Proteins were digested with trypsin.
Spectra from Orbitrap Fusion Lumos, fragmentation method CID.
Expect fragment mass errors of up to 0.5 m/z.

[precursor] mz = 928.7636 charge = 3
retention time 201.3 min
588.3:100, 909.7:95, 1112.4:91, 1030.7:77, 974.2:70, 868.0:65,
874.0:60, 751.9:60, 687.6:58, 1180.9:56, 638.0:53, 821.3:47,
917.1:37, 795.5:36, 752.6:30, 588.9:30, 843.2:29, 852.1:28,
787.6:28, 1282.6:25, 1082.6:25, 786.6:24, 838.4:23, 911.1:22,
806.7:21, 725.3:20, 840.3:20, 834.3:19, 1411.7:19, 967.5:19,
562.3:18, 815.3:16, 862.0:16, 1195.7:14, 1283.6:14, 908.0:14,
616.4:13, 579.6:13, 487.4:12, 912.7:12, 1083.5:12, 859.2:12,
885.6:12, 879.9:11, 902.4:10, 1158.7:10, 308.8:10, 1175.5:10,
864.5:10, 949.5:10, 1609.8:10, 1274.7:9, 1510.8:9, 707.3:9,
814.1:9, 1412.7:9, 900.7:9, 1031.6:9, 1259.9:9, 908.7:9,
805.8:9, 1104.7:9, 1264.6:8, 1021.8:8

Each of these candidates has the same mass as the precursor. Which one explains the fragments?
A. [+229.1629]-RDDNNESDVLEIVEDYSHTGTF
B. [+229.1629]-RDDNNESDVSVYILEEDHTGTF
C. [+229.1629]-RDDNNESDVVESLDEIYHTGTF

Best fit: C

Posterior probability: 0.99
Labelled peaks: 308.8: b3++, 487.4: b6++, 562.3: y5, 588.3: a3 or b8++, 616.4: b3, 638.0: b9++, 687.6: b10++, 707.3: y6-H2O, 725.3: y6, 751.9: b11++, 786.6: b12-H2O++, 787.6: b18+++, 795.5: b12++, 805.8: y14++, 821.3: b19+++, 838.4: y7, 840.3: b20+++, 843.2: b13-H2O++, 852.1: b13++, 874.0: b21+++, 900.7: b14-H2O++, 909.7: b14++, 949.5: y8-H2O, 967.5: y8, 974.2: b15++, 1030.7: b16++, 1082.6: y9, 1083.5: y9 13C, 1112.4: b17++, 1175.5: b8, 1180.9: b18++, 1195.7: y10, 1259.9: b20++, 1274.7: b9, 1282.6: y11, 1283.6: y11 13C, 1411.7: y12, 1412.7: y12 13C, 1510.8: y13, 1609.8: y14